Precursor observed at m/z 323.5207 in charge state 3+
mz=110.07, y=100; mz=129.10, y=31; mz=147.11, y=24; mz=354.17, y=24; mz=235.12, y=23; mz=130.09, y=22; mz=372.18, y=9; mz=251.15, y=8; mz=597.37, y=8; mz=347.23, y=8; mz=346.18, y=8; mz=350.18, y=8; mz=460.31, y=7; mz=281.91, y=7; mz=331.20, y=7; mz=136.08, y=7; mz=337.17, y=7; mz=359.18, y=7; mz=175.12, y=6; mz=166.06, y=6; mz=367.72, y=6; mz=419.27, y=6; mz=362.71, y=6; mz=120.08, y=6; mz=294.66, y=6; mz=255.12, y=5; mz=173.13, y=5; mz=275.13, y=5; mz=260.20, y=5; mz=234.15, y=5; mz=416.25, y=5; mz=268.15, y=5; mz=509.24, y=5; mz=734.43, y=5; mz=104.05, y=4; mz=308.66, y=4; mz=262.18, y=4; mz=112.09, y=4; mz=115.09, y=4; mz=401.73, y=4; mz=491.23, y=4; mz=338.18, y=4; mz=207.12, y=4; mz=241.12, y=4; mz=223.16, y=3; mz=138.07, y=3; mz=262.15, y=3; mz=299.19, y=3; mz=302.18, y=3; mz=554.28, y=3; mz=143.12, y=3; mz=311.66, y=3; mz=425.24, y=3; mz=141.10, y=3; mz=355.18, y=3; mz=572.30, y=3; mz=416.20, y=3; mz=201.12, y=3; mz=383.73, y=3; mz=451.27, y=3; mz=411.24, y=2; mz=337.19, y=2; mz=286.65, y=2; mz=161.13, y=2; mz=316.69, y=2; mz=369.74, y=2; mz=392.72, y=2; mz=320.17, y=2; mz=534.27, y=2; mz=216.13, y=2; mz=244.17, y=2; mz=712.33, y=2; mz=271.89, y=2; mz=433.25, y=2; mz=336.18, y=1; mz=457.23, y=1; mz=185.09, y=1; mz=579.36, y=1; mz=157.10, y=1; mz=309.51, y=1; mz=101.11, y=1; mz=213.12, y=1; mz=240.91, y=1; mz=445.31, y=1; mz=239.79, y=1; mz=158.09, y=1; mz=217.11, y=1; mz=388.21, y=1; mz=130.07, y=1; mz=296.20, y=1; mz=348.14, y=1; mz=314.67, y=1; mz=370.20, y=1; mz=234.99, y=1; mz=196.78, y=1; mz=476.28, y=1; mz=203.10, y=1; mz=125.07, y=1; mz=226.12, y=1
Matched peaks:
101.11,imm. K
110.07,imm. H
129.10,y1-H2O
130.09,y1-NH3
147.11,y1
173.13,LS-CO internal
201.12,LS internal
207.12,a2
217.11,b2-H2O
223.16,HL-CO internal
235.12,b2
251.15,HL internal
255.12,b4 2+
260.20,y2
275.13,HH internal
299.19,y5 2+
311.66,b5 2+
320.17,HLS-H2O internal
338.18,HLS internal
346.18,b6-H2O 2+
347.23,y3
354.17,b3-H2O
355.18,b6 2+
367.72,y6 2+
372.18,b3
388.21,HHL internal
416.25,y7 2+
451.27,HLSL internal
460.31,y4
491.23,b4-H2O
509.24,b4
572.30,PHHLS internal
579.36,y5-H2O
597.37,y5
734.43,y6
Peptide candidates:
* HPHHLSLK: 99%
Formula: C44H69N15O10; Mass error: +5.2 ppm; Matched intensity: 64%; Cleavages seen: 7 of 7; Protein match: Enhancer of polycomb homolog 2 (EPC2, Q52LR7); Species: Homo sapiens; Observed mass: 967.540 Da

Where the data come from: This sample is of Homo sapiens origin. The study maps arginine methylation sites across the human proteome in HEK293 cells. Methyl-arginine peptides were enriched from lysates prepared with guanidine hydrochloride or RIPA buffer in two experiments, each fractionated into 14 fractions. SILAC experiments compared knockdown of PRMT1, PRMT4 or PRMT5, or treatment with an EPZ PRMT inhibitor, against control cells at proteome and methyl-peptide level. Recorded for this sample: strain: HEK293; material: cells; fraction: 07. Digestion of the proteins employed trypsin. Fragmentation mode: HCD.